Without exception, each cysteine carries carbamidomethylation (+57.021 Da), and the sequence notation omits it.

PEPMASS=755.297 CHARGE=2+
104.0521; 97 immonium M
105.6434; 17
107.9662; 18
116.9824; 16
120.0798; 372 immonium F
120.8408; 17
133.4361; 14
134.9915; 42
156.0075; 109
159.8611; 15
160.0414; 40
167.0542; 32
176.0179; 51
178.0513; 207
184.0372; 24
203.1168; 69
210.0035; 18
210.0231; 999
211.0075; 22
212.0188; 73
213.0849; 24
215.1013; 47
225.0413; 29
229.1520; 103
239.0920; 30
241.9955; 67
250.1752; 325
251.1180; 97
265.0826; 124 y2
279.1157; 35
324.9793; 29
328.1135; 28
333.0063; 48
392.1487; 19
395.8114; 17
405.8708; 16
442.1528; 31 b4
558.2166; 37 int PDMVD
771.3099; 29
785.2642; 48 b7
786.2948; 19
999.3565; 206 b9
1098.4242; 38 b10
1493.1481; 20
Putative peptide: NPDDPDMVDVFMD
Confidence in the match: good
Close rivals: nothing close
Modifications: none; Calculated monoisotopic mass: 1508.5799 Da; Intensity explained: 26%; Bonds covered: 5 of 12; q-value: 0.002; Protein match: Filaggrin (FLG, P20930); Specificity: one end was not made by the enzyme

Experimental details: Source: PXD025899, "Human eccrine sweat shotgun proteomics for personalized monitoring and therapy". The sample material stems from Homo sapiens. Conditions of this sample: material: eccrine sweat; clinical group: healthy. Proteins were cut into peptides with trypsin. The mass spectrometer was Q Exactive Plus. Peaks come from MaxQuant's processed lists, in which most multiply charged fragments are given as 1+.